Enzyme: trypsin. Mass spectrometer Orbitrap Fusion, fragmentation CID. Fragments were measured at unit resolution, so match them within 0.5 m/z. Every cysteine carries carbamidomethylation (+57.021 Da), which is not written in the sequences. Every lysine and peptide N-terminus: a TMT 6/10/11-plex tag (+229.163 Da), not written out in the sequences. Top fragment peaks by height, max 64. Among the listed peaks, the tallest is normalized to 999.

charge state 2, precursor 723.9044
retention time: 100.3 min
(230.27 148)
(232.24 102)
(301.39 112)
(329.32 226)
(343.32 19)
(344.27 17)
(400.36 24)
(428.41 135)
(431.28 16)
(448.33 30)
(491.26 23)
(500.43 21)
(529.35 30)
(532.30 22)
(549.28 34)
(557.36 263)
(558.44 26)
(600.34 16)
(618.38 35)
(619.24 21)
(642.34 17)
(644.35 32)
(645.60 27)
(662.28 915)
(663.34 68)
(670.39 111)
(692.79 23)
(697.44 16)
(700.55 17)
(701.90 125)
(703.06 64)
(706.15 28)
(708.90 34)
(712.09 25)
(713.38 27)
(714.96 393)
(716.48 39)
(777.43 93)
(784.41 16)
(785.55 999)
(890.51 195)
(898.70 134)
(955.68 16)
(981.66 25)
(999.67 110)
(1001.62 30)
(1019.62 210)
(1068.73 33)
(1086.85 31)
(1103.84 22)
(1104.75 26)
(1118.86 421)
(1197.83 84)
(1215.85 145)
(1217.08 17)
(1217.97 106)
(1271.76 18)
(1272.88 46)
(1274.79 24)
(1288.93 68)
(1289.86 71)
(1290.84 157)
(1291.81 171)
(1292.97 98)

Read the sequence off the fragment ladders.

The uncharged mass of the precursor at m/z 723.9044 (2+) is 1445.794 Da.

y ladder, read from the C-terminal end, beginning with water plus a proton (19.018):
y2 232.24: +213.22 = a mass that would fit G + R, or N + V
y4 448.33: +216.09 = a mass that would fit D + T, or E + S
y5 549.28: +100.95 = T
y6 662.28: +113.00 = L/I
y7 777.43: +115.15 = D
y8 890.51: +113.08 = L/I
y9 1019.62: +129.11 = E
y10 1118.86: +99.24 = V
Subtract the last y ion from the whole peptide (MH+): 327.94 = V with the terminal +229.16

b-ion ladder, read starting at the N-terminus, from a single proton (1.007):
b1 329.32: +328.31 = V with the terminal +229.16
b2 428.41: +99.09 = V
b3 557.36: +128.95 = E
b4 670.39: +113.03 = L/I
b5 785.55: +115.16 = D
b6 898.70: +113.15 = L/I
b7 999.67: +100.97 = T
b8 1086.85: +87.18 = S
b9 1215.85: +129.00 = E
b10 1272.88: +57.03 = G
The gap from the last b ion to the whole peptide (MH+, less water) is 155.91, which corresponds to R

Match: VVEIDLTSEGR, calculated mass 1445.793 Da. Telling L from I takes more than these masses.

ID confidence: 99%
Fragment matches:
mz,ion
232.24,y2
301.39,a1
329.32,b1
400.36,a2
428.41,b2
431.28,y4-NH3
448.33,y4
529.35,a3
532.30,y5-NH3
549.28,y5
557.36,b3
558.44,b3+i
644.35,y6-H2O
662.28,y6
663.34,y6+i
670.39,b4
714.96,precursor-H2O^2
777.43,y7
785.55,b5
890.51,y8
898.70,b6
981.66,b7-H2O
999.67,b7
1001.62,y9-H2O
1019.62,y9
1068.73,b8-H2O
1086.85,b8
1118.86,y10
1197.83,b9-H2O
1215.85,b9
1272.88,b10